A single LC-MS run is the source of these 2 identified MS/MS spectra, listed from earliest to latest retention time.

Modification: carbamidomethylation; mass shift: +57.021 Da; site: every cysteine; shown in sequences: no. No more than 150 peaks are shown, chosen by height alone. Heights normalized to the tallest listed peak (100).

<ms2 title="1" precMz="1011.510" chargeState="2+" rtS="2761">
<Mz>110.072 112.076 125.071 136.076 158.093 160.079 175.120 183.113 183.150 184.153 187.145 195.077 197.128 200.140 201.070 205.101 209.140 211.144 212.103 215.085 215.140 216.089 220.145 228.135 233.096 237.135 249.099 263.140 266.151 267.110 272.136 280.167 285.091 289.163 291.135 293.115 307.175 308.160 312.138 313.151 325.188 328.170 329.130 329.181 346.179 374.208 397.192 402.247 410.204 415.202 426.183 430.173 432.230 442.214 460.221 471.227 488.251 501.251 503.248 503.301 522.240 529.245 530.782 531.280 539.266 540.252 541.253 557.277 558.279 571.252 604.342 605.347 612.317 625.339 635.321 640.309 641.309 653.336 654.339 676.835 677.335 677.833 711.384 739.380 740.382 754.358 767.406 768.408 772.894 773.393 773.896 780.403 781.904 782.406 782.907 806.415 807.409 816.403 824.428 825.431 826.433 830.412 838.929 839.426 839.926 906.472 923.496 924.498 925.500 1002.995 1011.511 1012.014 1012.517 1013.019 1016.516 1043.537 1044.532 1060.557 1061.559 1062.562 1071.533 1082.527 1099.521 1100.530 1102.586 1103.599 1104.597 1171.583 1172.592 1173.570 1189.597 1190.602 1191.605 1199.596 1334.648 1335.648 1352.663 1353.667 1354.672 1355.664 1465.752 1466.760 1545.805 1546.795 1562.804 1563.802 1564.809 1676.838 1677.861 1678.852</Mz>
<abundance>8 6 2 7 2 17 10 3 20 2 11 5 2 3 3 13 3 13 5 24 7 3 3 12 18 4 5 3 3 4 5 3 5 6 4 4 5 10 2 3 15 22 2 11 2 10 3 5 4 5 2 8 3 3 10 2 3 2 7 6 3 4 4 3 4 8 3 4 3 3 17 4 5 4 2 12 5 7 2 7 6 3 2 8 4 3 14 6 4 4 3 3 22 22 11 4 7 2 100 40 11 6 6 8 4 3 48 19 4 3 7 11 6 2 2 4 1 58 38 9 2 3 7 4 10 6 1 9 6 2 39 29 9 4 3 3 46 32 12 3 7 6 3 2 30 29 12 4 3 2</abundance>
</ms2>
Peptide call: MTINPIYEHVGYTTLNR - 99%
Elemental formula: C90H140N24O27S | Taxon: Homo sapiens | Measured neutral mass: 2021.005 Da | Stretches of unproven order: M1-T2
Peak labels: H immonium at 110.072 | Y immonium at 136.076 | y1-NH3+ at 158.093 | y1+ at 175.120 | int PI-CO at 183.150 | int PI-CO 13C at 184.153 | int TI-CO at 187.145 | int TI-H2O at 197.128 | int IN-CO at 200.140 | a2+ at 205.101 | int HV-CO at 209.140 | int PI at 211.144 | int NP at 212.103 | b2-H2O+ at 215.085 | int TI at 215.140 | b2-H2O+ 13C at 216.089 | int IN at 228.135 | b2+ at 233.096 | int HV at 237.135 | int EH-H2O at 249.099 | int EH at 267.110 | y2-NH3+ at 272.136 | y2+ at 289.163 | int YE at 293.115 | int INP at 325.188 | b3-H2O+ at 328.170 | int TIN at 329.181 | b3+ at 346.179 | int PIY at 374.208 | y3+ at 402.247 | int YEH at 430.173 | a4+ at 432.230 | b4-H2O+ at 442.214 | b4+ at 460.221 | int NPIY at 488.251 | int PIYE at 503.248 | int YEHV at 529.245 | y9++ at 530.782 | y9++ 13C at 531.280 | b5-H2O+ at 539.266 | b5-NH3+ at 540.252 | b5-NH3+ 13C at 541.253 | b5+ at 557.277 | b5+ 13C at 558.279 | y5+ at 604.342 | y5+ 13C at 605.347 | int PIYEH at 640.309 | int PIYEH 13C at 641.309 | b6-NH3+ at 653.336 | b6-NH3+ 13C at 654.339 | y11++ at 676.835 | y11++ 13C at 677.335 | y11++ 13C2 at 677.833 | int PIYEHV at 739.380 | int PIYEHV 13C at 740.382 | y6+ at 767.406 | y6+ 13C at 768.408 | y13-H2O++ at 772.894 | y13-NH3++ at 773.393 | y13-NH3++ 13C at 773.896 | y13++ at 781.904 | y13++ 13C at 782.406 | y13++ 13C2 at 782.907 | y7-H2O+ at 806.415 | y7-NH3+ at 807.409 | b7-NH3+ at 816.403 | y7+ at 824.428 | y7+ 13C at 825.431 | y7+ 13C2 at 826.433 | y14-NH3++ at 830.412 | y14++ at 838.929 | y14++ 13C at 839.426 | y14++ 13C2 at 839.926 | y8-NH3+ at 906.472 | y8+ at 923.496 | y8+ 13C at 924.498 | y8+ 13C2 at 925.500 | precursor-NH3++ at 1002.995 | precursor++ at 1011.511 | precursor++ 13C at 1012.014 | precursor++ 13C2 at 1012.517 | precursor++ 13C3 at 1013.019 | y9-NH3+ at 1043.537 | y9-NH3+ 13C at 1044.532 | y9+ at 1060.557 | y9+ 13C at 1061.559 | y9+ 13C2 at 1062.562 | a9+ at 1071.533 | b9+ at 1099.521 | b9+ 13C at 1100.530 | y10-H2O+ at 1171.583 | y10-H2O+ 13C at 1172.592 | y10+ at 1189.597 | y10+ 13C at 1190.602 | y10+ 13C2 at 1191.605 | y11-H2O+ at 1334.648 | y11-NH3+ at 1335.648 | y11+ at 1352.663 | y11+ 13C at 1353.667 | y11+ 13C2 at 1354.672 | y11+ 13C3 at 1355.664 | y12+ at 1465.752 | y12+ 13C at 1466.760 | y13+ at 1562.804 | y13+ 13C at 1563.802 | y13+ 13C2 at 1564.809 | y14+ at 1676.838

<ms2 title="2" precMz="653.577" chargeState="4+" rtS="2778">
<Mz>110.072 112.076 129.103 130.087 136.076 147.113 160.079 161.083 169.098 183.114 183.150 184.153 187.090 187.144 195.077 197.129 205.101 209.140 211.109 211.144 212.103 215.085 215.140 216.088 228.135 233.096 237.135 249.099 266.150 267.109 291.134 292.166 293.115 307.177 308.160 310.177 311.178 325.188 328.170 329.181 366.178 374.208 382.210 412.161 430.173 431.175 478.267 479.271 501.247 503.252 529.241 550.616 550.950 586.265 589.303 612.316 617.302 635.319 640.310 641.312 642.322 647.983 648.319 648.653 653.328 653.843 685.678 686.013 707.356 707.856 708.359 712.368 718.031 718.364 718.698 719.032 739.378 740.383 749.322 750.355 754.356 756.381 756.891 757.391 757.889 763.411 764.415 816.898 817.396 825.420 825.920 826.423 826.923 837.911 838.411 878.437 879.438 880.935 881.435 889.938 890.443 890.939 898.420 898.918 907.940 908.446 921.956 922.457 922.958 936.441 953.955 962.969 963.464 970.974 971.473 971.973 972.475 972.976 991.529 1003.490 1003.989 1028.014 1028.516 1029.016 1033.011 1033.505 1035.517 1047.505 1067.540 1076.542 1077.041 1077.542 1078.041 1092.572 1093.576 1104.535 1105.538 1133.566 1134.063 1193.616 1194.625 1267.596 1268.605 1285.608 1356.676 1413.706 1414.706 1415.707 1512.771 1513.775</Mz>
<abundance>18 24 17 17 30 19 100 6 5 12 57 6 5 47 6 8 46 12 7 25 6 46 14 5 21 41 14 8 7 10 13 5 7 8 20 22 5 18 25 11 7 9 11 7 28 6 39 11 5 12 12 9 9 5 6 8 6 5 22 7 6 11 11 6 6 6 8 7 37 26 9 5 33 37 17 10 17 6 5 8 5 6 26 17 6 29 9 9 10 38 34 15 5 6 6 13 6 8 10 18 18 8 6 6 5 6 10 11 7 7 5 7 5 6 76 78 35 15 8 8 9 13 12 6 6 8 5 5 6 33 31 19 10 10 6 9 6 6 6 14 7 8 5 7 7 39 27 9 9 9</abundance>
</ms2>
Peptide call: MTINPIYEHVGYTTLN[+0.9840]REPAYK - 99%
Elemental formula: C118H179N29O36S | Taxon: Homo sapiens | Measured neutral mass: 2610.279 Da | Stretches of unproven order: M1-T2, R17-E18, P19-A20
Peak labels: H immonium at 110.072 | y1-H2O+ at 129.103 | y1-NH3+ at 130.087 | Y immonium at 136.076 | y1+ at 147.113 | int PA at 169.098 | int PI-CO at 183.150 | int PI-CO 13C at 184.153 | int TI-CO at 187.144 | int TI-H2O at 197.129 | a2+ at 205.101 | int HV-CO at 209.140 | int PI at 211.144 | int NP at 212.103 | b2-H2O+ at 215.085 | int TI at 215.140 | b2-H2O+ 13C at 216.088 | int IN at 228.135 | b2+ at 233.096 | int HV at 237.135 | int EH-H2O at 249.099 | int EH at 267.109 | y2-H2O+ at 292.166 | int YE at 293.115 | y2+ at 310.177 | y2+ 13C at 311.178 | int INP at 325.188 | b3-H2O+ at 328.170 | int TIN at 329.181 | int EHV at 366.178 | int PIY at 374.208 | y6++ at 382.210 | int YEH-H2O at 412.161 | int YEH at 430.173 | int YEH 13C at 431.175 | y4+ at 478.267 | y4+ 13C at 479.271 | int PIYE at 503.252 | int YEHV at 529.241 | y14+++ at 550.616 | y14+++ 13C at 550.950 | y5-H2O+ at 589.303 | int PIYEH at 640.310 | int PIYEH 13C at 641.312 | int PIYEH 13C2 at 642.322 | y16+++ at 647.983 | y16+++ 13C at 648.319 | y16+++ 13C2 at 648.653 | y17+++ at 685.678 | y17+++ 13C at 686.013 | y12++ at 707.356 | y12++ 13C at 707.856 | y12++ 13C2 at 708.359 | y18+++ at 718.031 | y18+++ 13C at 718.364 | y18+++ 13C2 at 718.698 | y18+++ 13C3 at 719.032 | int PIYEHV at 739.378 | int PIYEHV 13C at 740.383 | y13++ at 756.891 | y13++ 13C at 757.391 | y13++ 13C2 at 757.889 | y6+ at 763.411 | y6+ 13C at 764.415 | y14-NH3++ at 816.898 | y14-NH3++ 13C at 817.396 | y14++ at 825.420 | y14++ 13C at 825.920 | y14++ 13C2 at 826.423 | y14++ 13C3 at 826.923 | y7+ at 878.437 | y7+ 13C at 879.438 | y15-H2O++ at 880.935 | y15-NH3++ at 881.435 | y15++ at 889.938 | y15++ 13C at 890.443 | y15++ 13C2 at 890.939 | y16++ at 971.473 | y16++ 13C at 971.973 | y16++ 13C2 at 972.475 | y16++ 13C3 at 972.976 | y8+ at 991.529 | y17++ at 1028.014 | y17++ 13C at 1028.516 | y17++ 13C2 at 1029.016 | y18-H2O++ at 1067.540 | y18++ at 1076.542 | y18++ 13C at 1077.041 | y18++ 13C2 at 1077.542 | y18++ 13C3 at 1078.041 | y9+ at 1092.572 | y9+ 13C at 1093.576 | y19++ at 1133.566 | y19++ 13C at 1134.063 | y10+ at 1193.616 | y10+ 13C at 1194.625 | y11+ at 1356.676 | y12+ at 1413.706 | y12+ 13C at 1414.706 | y12+ 13C2 at 1415.707 | y13+ at 1512.771 | y13+ 13C at 1513.775

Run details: In terms of species, the sample is from Homo sapiens. The proteins had been digested by trypsin. The method of fragmentation was HCD.